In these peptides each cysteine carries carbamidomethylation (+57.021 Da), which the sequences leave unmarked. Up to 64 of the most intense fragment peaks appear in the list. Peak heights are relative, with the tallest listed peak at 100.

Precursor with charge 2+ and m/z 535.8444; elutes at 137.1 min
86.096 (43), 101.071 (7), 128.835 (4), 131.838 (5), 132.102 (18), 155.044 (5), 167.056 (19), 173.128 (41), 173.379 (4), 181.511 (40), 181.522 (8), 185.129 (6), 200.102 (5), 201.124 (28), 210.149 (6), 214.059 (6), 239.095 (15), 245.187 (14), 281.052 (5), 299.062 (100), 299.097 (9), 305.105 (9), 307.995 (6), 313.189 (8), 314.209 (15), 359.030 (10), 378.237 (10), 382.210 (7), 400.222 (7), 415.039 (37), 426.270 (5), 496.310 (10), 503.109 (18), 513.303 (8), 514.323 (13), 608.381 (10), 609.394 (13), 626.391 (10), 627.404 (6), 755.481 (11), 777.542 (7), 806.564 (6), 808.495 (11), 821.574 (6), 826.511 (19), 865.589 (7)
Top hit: TVLLSLQALL
Match confidence: 50%
Alternatives: TVLLSIQALL (50%)
Explained peaks for the first candidate:
86.10 L/I immonium
101.07 Q immonium
132.10 y1
173.13 a2
201.12 b2
245.19 y2
313.19 internal-LQA
314.21 b3
400.22 internal-SLQA
426.27 y4-H2O
496.31 b5-H2O
514.32 b5
609.39 b6-H2O
626.39 y6-H2O
627.40 b6
755.48 b7
808.50 b8-H2O
826.51 b8

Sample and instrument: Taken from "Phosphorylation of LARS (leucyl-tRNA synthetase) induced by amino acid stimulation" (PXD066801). The sample comes from Homo sapiens. Recorded for this sample: strain: HEK293T; material: cells; genotype: overexpression of FLAG-tagged LARS; extract: anti-FLAG affinity purification, in-gel digest of LARS band. The sample was digested using trypsin. The mass spectrometer was Orbitrap Eclipse.